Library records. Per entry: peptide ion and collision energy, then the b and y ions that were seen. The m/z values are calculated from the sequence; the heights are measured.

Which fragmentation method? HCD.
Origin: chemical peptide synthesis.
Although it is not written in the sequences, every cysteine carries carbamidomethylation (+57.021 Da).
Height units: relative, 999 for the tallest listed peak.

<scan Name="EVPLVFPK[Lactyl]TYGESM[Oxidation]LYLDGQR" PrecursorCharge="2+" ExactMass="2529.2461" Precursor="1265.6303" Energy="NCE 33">
<data>
<p mz="175.119" intensity="428" ion="y1"/>
<p mz="229.118" intensity="266" ion="b2"/>
<p mz="303.178" intensity="37" ion="y2"/>
<p mz="326.171" intensity="176" ion="b3"/>
<p mz="360.199" intensity="999" ion="y3"/>
<p mz="439.255" intensity="544" ion="b4"/>
<p mz="475.226" intensity="140" ion="y4"/>
<p mz="538.324" intensity="171" ion="b5"/>
<p mz="588.310" intensity="140" ion="y5"/>
<p mz="685.392" intensity="79" ion="b6"/>
<p mz="751.373" intensity="171" ion="y6"/>
<p mz="864.457" intensity="126" ion="y7"/>
<p mz="923.438" intensity="187" ion="y15 2+"/>
<p mz="996.972" intensity="93" ion="y16 2+"/>
<p mz="1098.525" intensity="134" ion="y9"/>
<p mz="1284.589" intensity="248" ion="y11"/>
<p mz="1447.652" intensity="175" ion="y12"/>
<p mz="1548.700" intensity="190" ion="y13"/>
<p mz="1845.869" intensity="313" ion="y15"/>
<p mz="1992.937" intensity="86" ion="y16"/>
</data>
</scan>

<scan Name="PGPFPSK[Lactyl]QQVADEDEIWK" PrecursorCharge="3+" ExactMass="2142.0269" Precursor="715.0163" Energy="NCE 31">
<data>
<p mz="147.113" intensity="365" ion="y1"/>
<p mz="155.081" intensity="206" ion="b2"/>
<p mz="252.134" intensity="57" ion="b3"/>
<p mz="333.192" intensity="420" ion="y2"/>
<p mz="399.203" intensity="999" ion="b4"/>
<p mz="446.276" intensity="48" ion="y3"/>
<p mz="456.235" intensity="35" ion="b8 2+"/>
<p mz="496.255" intensity="223" ion="b5"/>
<p mz="520.264" intensity="167" ion="b9 2+"/>
<p mz="569.798" intensity="11" ion="b10 2+"/>
<p mz="575.319" intensity="70" ion="y4"/>
<p mz="583.287" intensity="104" ion="b6"/>
<p mz="605.317" intensity="62" ion="b11 2+"/>
<p mz="690.346" intensity="135" ion="y5"/>
<p mz="783.404" intensity="164" ion="b7"/>
<p mz="819.388" intensity="156" ion="y6"/>
<p mz="872.923" intensity="61" ion="y14 2+"/>
<p mz="911.462" intensity="131" ion="b8"/>
<p mz="934.415" intensity="354" ion="y7"/>
<p mz="946.457" intensity="7" ion="y15 2+"/>
<p mz="1005.452" intensity="643" ion="y8"/>
<p mz="1039.521" intensity="231" ion="b9"/>
<p mz="1104.521" intensity="270" ion="y9"/>
<p mz="1138.589" intensity="100" ion="b10"/>
<p mz="1232.579" intensity="84" ion="y10"/>
<p mz="1324.653" intensity="10" ion="b12"/>
<p mz="1360.638" intensity="21" ion="y11"/>
<p mz="1647.786" intensity="7" ion="y13"/>
</data>
</scan>

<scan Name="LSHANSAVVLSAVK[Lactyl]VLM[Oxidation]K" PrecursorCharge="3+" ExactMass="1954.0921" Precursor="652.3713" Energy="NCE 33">
<data>
<p mz="147.113" intensity="134" ion="y1"/>
<p mz="201.123" intensity="114" ion="b2"/>
<p mz="294.148" intensity="167" ion="y2"/>
<p mz="338.182" intensity="89" ion="b3"/>
<p mz="353.712" intensity="78" ion="y5 2+"/>
<p mz="390.704" intensity="69" ion="b8 2+"/>
<p mz="403.246" intensity="41" ion="y6 2+"/>
<p mz="407.232" intensity="174" ion="y3"/>
<p mz="409.219" intensity="44" ion="b4"/>
<p mz="440.238" intensity="80" ion="b9 2+"/>
<p mz="506.301" intensity="188" ion="y4"/>
<p mz="523.262" intensity="67" ion="b5"/>
<p mz="610.294" intensity="62" ion="b6"/>
<p mz="681.331" intensity="372" ion="b7"/>
<p mz="706.417" intensity="293" ion="y5"/>
<p mz="780.400" intensity="999" ion="b8"/>
<p mz="805.485" intensity="215" ion="y6"/>
<p mz="876.522" intensity="152" ion="y7"/>
<p mz="879.468" intensity="436" ion="b9"/>
<p mz="963.554" intensity="350" ion="y8"/>
<p mz="992.552" intensity="69" ion="b10"/>
<p mz="1076.638" intensity="107" ion="y9"/>
</data>
</scan>

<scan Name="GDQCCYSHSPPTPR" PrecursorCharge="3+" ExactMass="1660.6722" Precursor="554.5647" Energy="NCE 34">
<data>
<p mz="173.056" intensity="261" ion="b2"/>
<p mz="175.119" intensity="352" ion="y1"/>
<p mz="272.172" intensity="116" ion="y2"/>
<p mz="284.166" intensity="126" ion="y5 2+"/>
<p mz="301.114" intensity="68" ion="b3"/>
<p mz="373.219" intensity="34" ion="y3"/>
<p mz="396.212" intensity="99" ion="y7 2+"/>
<p mz="439.728" intensity="87" ion="y8 2+"/>
<p mz="461.145" intensity="36" ion="b4"/>
<p mz="470.272" intensity="331" ion="y4"/>
<p mz="521.259" intensity="88" ion="y9 2+"/>
<p mz="548.185" intensity="19" ion="b9 2+"/>
<p mz="567.325" intensity="999" ion="y5"/>
<p mz="601.275" intensity="231" ion="y10 2+"/>
<p mz="654.357" intensity="579" ion="y6"/>
<p mz="681.290" intensity="255" ion="y11 2+"/>
<p mz="745.319" intensity="28" ion="y12 2+"/>
<p mz="791.416" intensity="170" ion="y7"/>
<p mz="878.448" intensity="212" ion="y8"/>
<p mz="1041.511" intensity="72" ion="y9"/>
<p mz="1095.362" intensity="19" ion="b9"/>
<p mz="1201.542" intensity="38" ion="y10"/>
</data>
</scan>

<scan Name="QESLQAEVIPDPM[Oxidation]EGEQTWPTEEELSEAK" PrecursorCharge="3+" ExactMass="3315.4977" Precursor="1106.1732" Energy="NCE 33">
<data>
<p mz="147.113" intensity="44" ion="y1"/>
<p mz="218.150" intensity="94" ion="y2"/>
<p mz="258.108" intensity="56" ion="b2"/>
<p mz="434.225" intensity="81" ion="y4"/>
<p mz="458.225" intensity="33" ion="b4"/>
<p mz="547.309" intensity="81" ion="y5"/>
<p mz="566.772" intensity="66" ion="y10 2+"/>
<p mz="586.283" intensity="51" ion="b5"/>
<p mz="657.320" intensity="34" ion="b6"/>
<p mz="676.351" intensity="47" ion="y6"/>
<p mz="786.363" intensity="94" ion="b7"/>
<p mz="805.394" intensity="51" ion="y7"/>
<p mz="885.431" intensity="183" ion="b8"/>
<p mz="934.436" intensity="133" ion="y8"/>
<p mz="998.515" intensity="61" ion="b9"/>
<p mz="1035.484" intensity="74" ion="y9"/>
<p mz="1132.537" intensity="999" ion="y10"/>
<p mz="1318.616" intensity="253" ion="y11"/>
<p mz="1419.664" intensity="113" ion="y12"/>
<p mz="1733.786" intensity="41" ion="y15"/>
</data>
</scan>

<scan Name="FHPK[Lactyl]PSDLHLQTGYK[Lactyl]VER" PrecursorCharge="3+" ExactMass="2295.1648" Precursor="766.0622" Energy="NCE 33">
<data>
<p mz="175.119" intensity="518" ion="y1"/>
<p mz="285.135" intensity="999" ion="b2"/>
<p mz="304.162" intensity="114" ion="y2"/>
<p mz="708.386" intensity="145" ion="y11 2+"/>
<p mz="765.889" intensity="372" ion="b13 2+"/>
<p mz="766.409" intensity="580" ion="y5"/>
<p mz="823.431" intensity="124" ion="y6"/>
<p mz="857.942" intensity="777" ion="y14 2+"/>
<p mz="924.479" intensity="226" ion="y7"/>
<p mz="1006.526" intensity="638" ion="y16 2+"/>
<p mz="1052.537" intensity="339" ion="y8"/>
<p mz="1165.621" intensity="285" ion="y9"/>
<p mz="1714.876" intensity="411" ion="y14"/>
</data>
</scan>

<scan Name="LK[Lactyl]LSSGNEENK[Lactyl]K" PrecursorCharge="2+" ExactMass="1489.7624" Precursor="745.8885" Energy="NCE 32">
<data>
<p mz="147.113" intensity="65" ion="y1"/>
<p mz="314.207" intensity="999" ion="b2"/>
<p mz="347.229" intensity="68" ion="y2"/>
<p mz="417.204" intensity="5" ion="y6 2+"/>
<p mz="427.292" intensity="223" ion="b3"/>
<p mz="451.235" intensity="2" ion="b8 2+"/>
<p mz="461.272" intensity="102" ion="y3"/>
<p mz="514.324" intensity="24" ion="b4"/>
<p mz="532.746" intensity="11" ion="y9 2+"/>
<p mz="590.314" intensity="80" ion="y4"/>
<p mz="601.356" intensity="3" ion="b5"/>
<p mz="658.377" intensity="11" ion="b6"/>
<p mz="672.836" intensity="5" ion="b11 2+"/>
<p mz="689.346" intensity="47" ion="y11 2+"/>
<p mz="719.357" intensity="67" ion="y5"/>
<p mz="772.420" intensity="3" ion="b7"/>
<p mz="833.400" intensity="52" ion="y6"/>
<p mz="890.421" intensity="198" ion="y7"/>
<p mz="901.463" intensity="8" ion="b8"/>
<p mz="977.453" intensity="207" ion="y8"/>
<p mz="1064.485" intensity="579" ion="y9"/>
<p mz="1144.548" intensity="8" ion="b10"/>
<p mz="1177.570" intensity="711" ion="y10"/>
<p mz="1344.664" intensity="5" ion="b11"/>
<p mz="1377.686" intensity="7" ion="y11"/>
</data>
</scan>

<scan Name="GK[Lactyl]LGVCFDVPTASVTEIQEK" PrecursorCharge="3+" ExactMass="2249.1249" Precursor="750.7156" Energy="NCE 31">
<data>
<p mz="147.113" intensity="414" ion="y1"/>
<p mz="258.145" intensity="999" ion="b2"/>
<p mz="259.153" intensity="130" ion="y4 2+"/>
<p mz="276.155" intensity="113" ion="y2"/>
<p mz="371.229" intensity="312" ion="b3"/>
<p mz="404.214" intensity="255" ion="y3"/>
<p mz="417.713" intensity="122" ion="b7 2+"/>
<p mz="423.732" intensity="10" ion="y7 2+"/>
<p mz="428.250" intensity="159" ion="b4"/>
<p mz="517.298" intensity="360" ion="y4"/>
<p mz="527.319" intensity="442" ion="b5"/>
<p mz="601.817" intensity="470" ion="y11 2+"/>
<p mz="623.810" intensity="91" ion="b11 2+"/>
<p mz="646.341" intensity="263" ion="y5"/>
<p mz="659.329" intensity="6" ion="b12 2+"/>
<p mz="702.845" intensity="81" ion="b13 2+"/>
<p mz="747.388" intensity="694" ion="y6"/>
<p mz="752.379" intensity="17" ion="b14 2+"/>
<p mz="782.399" intensity="116" ion="y14 2+"/>
<p mz="846.457" intensity="172" ion="y7"/>
<p mz="933.489" intensity="351" ion="y8"/>
<p mz="987.996" intensity="15" ion="b18 2+"/>
<p mz="997.001" intensity="4" ion="y18 2+"/>
<p mz="1004.526" intensity="299" ion="y9"/>
<p mz="1097.059" intensity="26" ion="y19 2+"/>
<p mz="1105.573" intensity="234" ion="y10"/>
<p mz="1202.626" intensity="384" ion="y11"/>
<p mz="1246.614" intensity="11" ion="b11"/>
<p mz="1301.695" intensity="27" ion="y12"/>
<p mz="1563.790" intensity="7" ion="y14"/>
</data>
</scan>

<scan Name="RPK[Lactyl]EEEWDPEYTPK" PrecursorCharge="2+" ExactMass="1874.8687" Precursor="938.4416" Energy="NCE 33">
<data>
<p mz="147.113" intensity="140" ion="y1"/>
<p mz="244.166" intensity="729" ion="y2"/>
<p mz="254.161" intensity="66" ion="b2"/>
<p mz="345.213" intensity="116" ion="y3"/>
<p mz="734.372" intensity="318" ion="y6"/>
<p mz="1142.511" intensity="999" ion="b8"/>
<p mz="1368.607" intensity="178" ion="b10"/>
<p mz="1531.670" intensity="73" ion="b11"/>
<p mz="1632.718" intensity="93" ion="b12"/>
</data>
</scan>

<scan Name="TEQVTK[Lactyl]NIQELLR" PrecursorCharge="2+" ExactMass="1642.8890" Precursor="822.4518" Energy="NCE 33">
<data>
<p mz="175.119" intensity="999" ion="y1"/>
<p mz="231.098" intensity="533" ion="b2"/>
<p mz="288.203" intensity="240" ion="y2"/>
<p mz="359.156" intensity="750" ion="b3"/>
<p mz="401.287" intensity="165" ion="y3"/>
<p mz="458.225" intensity="144" ion="b4"/>
<p mz="530.330" intensity="146" ion="y4"/>
<p mz="658.388" intensity="255" ion="y5"/>
<p mz="759.388" intensity="107" ion="b6"/>
<p mz="771.472" intensity="181" ion="y6"/>
<p mz="885.515" intensity="377" ion="y7"/>
<p mz="1085.631" intensity="162" ion="y8"/>
<p mz="1186.679" intensity="344" ion="y9"/>
<p mz="1285.747" intensity="100" ion="y10"/>
</data>
</scan>